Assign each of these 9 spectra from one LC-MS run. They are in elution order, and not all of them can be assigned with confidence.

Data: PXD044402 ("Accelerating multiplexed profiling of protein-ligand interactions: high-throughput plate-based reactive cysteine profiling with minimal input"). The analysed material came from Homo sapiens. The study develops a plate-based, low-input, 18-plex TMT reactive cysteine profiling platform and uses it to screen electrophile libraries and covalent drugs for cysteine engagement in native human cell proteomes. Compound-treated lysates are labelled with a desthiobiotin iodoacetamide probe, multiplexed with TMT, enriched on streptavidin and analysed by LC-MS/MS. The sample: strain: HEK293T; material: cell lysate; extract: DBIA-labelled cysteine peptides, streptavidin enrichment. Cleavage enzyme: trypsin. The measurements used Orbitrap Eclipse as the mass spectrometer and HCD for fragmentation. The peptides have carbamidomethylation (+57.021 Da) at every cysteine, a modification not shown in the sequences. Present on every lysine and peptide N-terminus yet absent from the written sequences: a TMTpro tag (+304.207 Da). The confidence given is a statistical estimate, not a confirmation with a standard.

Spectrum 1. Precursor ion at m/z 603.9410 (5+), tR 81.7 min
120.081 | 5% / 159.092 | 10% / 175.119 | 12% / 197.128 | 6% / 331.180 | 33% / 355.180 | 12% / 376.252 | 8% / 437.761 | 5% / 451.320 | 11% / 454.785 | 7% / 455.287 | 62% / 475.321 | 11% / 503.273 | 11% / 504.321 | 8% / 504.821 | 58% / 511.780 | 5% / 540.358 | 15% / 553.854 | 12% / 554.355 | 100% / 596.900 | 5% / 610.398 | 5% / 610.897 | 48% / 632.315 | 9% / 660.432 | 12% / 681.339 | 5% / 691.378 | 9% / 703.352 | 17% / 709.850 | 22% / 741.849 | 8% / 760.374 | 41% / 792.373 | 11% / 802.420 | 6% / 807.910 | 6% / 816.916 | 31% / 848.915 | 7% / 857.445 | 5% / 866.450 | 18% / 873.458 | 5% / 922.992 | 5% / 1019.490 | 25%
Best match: KGDVVIVLTGWRPGSGFTNTM[Oxidation]R, moderate, 80% or KGDVVIVLTGWRP[Oxidation]GSGFTNTMR, very weak, 10%
Localization is not certain.
Peak annotations (top candidate): 554.36 -> b5 2+, 455.29 -> b3 2+, 504.82 -> b4 2+, 610.90 -> b6 2+, 760.37 -> y14-CH4SO 2+, 816.92 -> y15-CH4SO 2+, 1019.49 -> y10-CH4SO, 709.85 -> y13-CH4SO 2+, 660.43 -> b7 2+, 175.12 -> y1, 792.37 -> y14 2+, 159.09 -> Imm-W, 741.85 -> y13 2+, 848.92 -> y15 2+, 120.08 -> Imm-F

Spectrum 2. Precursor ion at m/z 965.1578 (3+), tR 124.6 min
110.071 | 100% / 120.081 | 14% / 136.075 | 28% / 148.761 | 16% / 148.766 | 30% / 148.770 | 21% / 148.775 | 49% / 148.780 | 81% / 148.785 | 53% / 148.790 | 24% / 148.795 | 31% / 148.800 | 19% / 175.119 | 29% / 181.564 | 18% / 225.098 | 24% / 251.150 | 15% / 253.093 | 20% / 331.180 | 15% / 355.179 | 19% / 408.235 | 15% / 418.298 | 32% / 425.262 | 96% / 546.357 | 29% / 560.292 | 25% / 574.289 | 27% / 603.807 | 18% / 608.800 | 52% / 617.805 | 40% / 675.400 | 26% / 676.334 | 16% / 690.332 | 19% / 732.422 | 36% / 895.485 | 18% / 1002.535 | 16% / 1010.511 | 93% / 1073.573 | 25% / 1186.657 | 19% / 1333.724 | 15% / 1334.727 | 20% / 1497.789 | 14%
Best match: LQEGYDHSYYFIATFITDHIR, very strong, 99%
Peak annotations: 110.07 -> Imm-H, 425.26 -> y3, 1010.51 -> b6, 608.80 -> b8-H2O 2+, 617.81 -> b8 2+, 732.42 -> b4, 418.30 -> b1, 546.36 -> b2, 175.12 -> y1, 136.08 -> Imm-Y, 574.29 -> b7 2+, 675.40 -> b3, 1073.57 -> y9, 225.10 -> int HS, 1334.73 -> y11 M+1, 253.09 -> int DH, 690.33 -> b9-H2O 2+, 1186.66 -> y10, 895.49 -> b5, 1002.54 -> y8, 1333.72 -> y11, 408.24 -> y3-NH3, 251.15 -> int HI, 120.08 -> Imm-F

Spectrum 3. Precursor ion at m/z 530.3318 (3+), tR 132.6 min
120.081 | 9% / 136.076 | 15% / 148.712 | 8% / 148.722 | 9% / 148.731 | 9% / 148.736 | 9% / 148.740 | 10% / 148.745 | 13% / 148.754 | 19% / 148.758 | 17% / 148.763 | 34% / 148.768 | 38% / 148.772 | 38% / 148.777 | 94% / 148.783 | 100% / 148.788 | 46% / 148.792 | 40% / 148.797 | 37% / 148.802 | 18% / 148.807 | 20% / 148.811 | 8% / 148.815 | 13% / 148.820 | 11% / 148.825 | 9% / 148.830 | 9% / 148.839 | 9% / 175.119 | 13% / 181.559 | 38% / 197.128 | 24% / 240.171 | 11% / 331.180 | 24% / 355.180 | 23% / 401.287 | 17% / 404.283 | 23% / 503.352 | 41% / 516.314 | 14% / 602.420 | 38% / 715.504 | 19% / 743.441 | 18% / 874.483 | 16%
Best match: VVVLMNIDLLR, very strong, 99%
Peak annotations: 503.35 -> b2, 602.42 -> b3, 404.28 -> b1, 715.50 -> b4, 743.44 -> y6, 401.29 -> y3, 874.48 -> y7, 516.31 -> y4, 175.12 -> y1

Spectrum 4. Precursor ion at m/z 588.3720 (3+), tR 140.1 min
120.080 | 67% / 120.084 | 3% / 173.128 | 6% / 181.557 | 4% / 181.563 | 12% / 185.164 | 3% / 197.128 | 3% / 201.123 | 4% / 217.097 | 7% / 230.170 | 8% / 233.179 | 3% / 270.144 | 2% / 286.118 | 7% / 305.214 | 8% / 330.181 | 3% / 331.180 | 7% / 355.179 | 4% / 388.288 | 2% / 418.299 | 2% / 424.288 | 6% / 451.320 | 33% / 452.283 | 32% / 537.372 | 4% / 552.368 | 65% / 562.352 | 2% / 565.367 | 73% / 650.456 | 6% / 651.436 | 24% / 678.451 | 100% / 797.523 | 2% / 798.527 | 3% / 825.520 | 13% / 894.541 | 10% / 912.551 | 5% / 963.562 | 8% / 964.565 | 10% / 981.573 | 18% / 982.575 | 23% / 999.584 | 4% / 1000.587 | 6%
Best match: FLLFSSLVTK, very strong, 99%
Peak annotations: 678.45 -> b3, 565.37 -> b2, 120.08 -> Imm-F, 552.37 -> y2, 451.32 -> y1, 452.28 -> b1, 651.44 -> y3, 981.57 -> b6-H2O, 825.52 -> b4, 894.54 -> b5-H2O, 305.21 -> cleaved tag, 173.13 -> int SL-CO, 650.46 -> a3, 424.29 -> a1, 912.55 -> b5, 999.58 -> b6, 201.12 -> int SL, 537.37 -> a2, 797.52 -> a4

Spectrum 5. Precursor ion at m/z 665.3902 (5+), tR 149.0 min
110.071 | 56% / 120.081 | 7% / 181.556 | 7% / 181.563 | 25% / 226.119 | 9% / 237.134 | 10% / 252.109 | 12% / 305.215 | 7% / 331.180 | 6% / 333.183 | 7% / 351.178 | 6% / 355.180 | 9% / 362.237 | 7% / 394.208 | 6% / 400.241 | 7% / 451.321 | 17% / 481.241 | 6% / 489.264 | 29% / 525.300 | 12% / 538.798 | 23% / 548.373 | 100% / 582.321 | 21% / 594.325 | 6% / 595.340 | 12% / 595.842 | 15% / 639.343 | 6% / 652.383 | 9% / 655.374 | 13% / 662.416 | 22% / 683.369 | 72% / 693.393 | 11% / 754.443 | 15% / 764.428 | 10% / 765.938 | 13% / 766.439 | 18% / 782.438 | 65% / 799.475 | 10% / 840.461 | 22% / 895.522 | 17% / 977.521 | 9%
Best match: GYGTVIPPQASLVFHVLLIDVHNPK, strong, 90%
Peak annotations: 548.37 -> y2, 683.37 -> b4, 782.44 -> b5, 110.07 -> Imm-H, 662.42 -> y3, 582.32 -> b3, 895.52 -> b6, 451.32 -> y1, 754.44 -> a5, 655.37 -> a4, 252.11 -> int HN, 525.30 -> b2, 764.43 -> b5-H2O, 799.48 -> y4, 237.13 -> int HV, 226.12 -> int PQ, 362.24 -> b1, 120.08 -> Imm-F, 305.22 -> cleaved tag, 400.24 -> y4 2+, 394.21 -> int PPQA, 594.33 -> int PPQASL, 481.24 -> int PPQAS, 351.18 -> int VHN

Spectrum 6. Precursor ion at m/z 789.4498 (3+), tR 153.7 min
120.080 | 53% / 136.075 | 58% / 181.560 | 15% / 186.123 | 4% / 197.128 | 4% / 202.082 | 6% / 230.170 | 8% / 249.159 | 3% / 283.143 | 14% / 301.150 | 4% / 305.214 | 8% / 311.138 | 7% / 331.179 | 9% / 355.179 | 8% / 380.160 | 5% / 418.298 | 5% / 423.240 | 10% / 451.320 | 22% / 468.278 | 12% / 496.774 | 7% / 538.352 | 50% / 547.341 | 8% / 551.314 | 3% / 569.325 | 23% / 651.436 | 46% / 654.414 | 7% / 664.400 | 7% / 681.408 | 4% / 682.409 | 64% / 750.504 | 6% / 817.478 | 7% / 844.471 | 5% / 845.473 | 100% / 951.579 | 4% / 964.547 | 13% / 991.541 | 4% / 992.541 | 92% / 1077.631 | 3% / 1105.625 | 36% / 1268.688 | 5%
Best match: YTIYFIYFSNVISK, very strong, 99%
Peak annotations: 845.47 -> b4, 992.54 -> b5, 682.41 -> b3, 136.08 -> Imm-Y, 120.08 -> Imm-F, 538.35 -> y2, 651.44 -> y3, 1105.63 -> b6, 569.33 -> b2, 451.32 -> y1, 283.14 -> int YF-CO, 964.55 -> a5, 468.28 -> b1, 305.21 -> cleaved tag, 817.48 -> a4, 664.40 -> b3-H2O, 311.14 -> int YF, 654.41 -> a3, 750.50 -> y4, 202.08 -> int SN, 1268.69 -> b7, 951.58 -> y6, 301.15 -> int SNV, 551.31 -> b2-H2O, 1077.63 -> a6

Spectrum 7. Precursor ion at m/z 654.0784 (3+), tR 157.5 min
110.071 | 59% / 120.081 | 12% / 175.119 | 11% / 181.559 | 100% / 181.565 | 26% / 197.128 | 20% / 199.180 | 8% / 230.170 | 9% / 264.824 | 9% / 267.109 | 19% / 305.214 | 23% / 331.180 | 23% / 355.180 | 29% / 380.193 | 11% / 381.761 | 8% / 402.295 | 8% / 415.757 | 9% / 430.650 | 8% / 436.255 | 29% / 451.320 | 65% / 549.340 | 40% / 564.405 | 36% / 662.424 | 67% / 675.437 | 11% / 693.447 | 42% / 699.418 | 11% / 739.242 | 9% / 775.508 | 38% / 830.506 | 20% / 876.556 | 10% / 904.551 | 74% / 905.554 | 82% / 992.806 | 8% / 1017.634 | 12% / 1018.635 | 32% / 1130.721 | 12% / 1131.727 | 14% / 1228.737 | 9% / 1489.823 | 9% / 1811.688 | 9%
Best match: MLLLEILHEIK, very strong, 99%
Peak annotations: 905.55 -> b5 M+1, 904.55 -> b5, 662.42 -> b3, 451.32 -> y1, 110.07 -> Imm-H, 693.45 -> y3, 549.34 -> b2, 775.51 -> b4, 564.41 -> y2, 436.26 -> b1, 305.21 -> cleaved tag, 830.51 -> y4, 267.11 -> int HE, 1131.73 -> b7 M+1, 1017.63 -> b6, 1130.72 -> b7, 675.44 -> y3-H2O, 380.19 -> int LHE, 876.56 -> a5, 415.76 -> y4 2+

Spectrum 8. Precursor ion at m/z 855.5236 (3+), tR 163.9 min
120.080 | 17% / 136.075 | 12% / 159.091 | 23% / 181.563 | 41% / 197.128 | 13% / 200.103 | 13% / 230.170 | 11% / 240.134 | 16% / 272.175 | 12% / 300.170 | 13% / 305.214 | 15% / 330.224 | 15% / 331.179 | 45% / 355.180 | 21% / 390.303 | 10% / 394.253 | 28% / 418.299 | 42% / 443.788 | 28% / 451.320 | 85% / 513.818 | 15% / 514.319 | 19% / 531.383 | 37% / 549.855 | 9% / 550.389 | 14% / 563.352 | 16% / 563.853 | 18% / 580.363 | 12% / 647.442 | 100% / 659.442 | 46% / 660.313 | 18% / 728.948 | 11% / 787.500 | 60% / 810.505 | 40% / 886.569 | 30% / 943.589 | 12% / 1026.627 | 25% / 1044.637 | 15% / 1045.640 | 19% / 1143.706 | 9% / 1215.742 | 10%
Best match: LLQQVGTVAQLWIYPVK, very strong, 99%
Peak annotations: 647.44 -> y3, 451.32 -> y1, 787.50 -> b4, 659.44 -> b3, 418.30 -> b1, 810.51 -> y4, 531.38 -> b2, 886.57 -> b5, 1026.63 -> b7-H2O, 159.09 -> Imm-W, 305.21 -> cleaved tag, 1044.64 -> b7, 550.39 -> y2, 197.13 -> int PV, 200.10 -> int AQ, 300.17 -> int LW, 136.08 -> Imm-Y, 272.18 -> int LW-CO, 943.59 -> b6, 390.30 -> a1, 1143.71 -> b8

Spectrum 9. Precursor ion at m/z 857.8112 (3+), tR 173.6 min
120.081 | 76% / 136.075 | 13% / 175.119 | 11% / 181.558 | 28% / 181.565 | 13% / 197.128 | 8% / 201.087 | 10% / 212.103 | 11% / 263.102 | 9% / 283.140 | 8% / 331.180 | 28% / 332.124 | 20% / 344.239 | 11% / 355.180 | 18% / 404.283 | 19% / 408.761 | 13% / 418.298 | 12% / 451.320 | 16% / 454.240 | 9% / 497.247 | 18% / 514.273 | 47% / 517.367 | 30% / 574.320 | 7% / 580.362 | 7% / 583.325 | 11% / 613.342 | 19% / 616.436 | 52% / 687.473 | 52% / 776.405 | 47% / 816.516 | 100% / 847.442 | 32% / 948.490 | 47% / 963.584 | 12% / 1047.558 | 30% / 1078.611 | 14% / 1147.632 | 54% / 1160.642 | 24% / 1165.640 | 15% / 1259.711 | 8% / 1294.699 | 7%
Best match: VIVAEFDSFVLVTAYVPNAGR, very strong, 99%
Peak annotations: 816.52 -> b5, 120.08 -> Imm-F, 1147.63 -> b8-H2O, 616.44 -> b3, 687.47 -> b4, 948.49 -> y9, 514.27 -> y5, 776.41 -> y7, 847.44 -> y8, 1047.56 -> y10, 517.37 -> b2, 1160.64 -> y11, 613.34 -> y6, 404.28 -> b1, 497.25 -> y5-NH3, 1165.64 -> b8, 1078.61 -> b7, 136.08 -> Imm-Y, 963.58 -> b6, 175.12 -> y1, 212.10 -> int PN, 201.09 -> int AE, 263.10 -> int FD, 197.13 -> int VP, 283.14 -> int PNA, 1259.71 -> y12, 1294.70 -> b9-H2O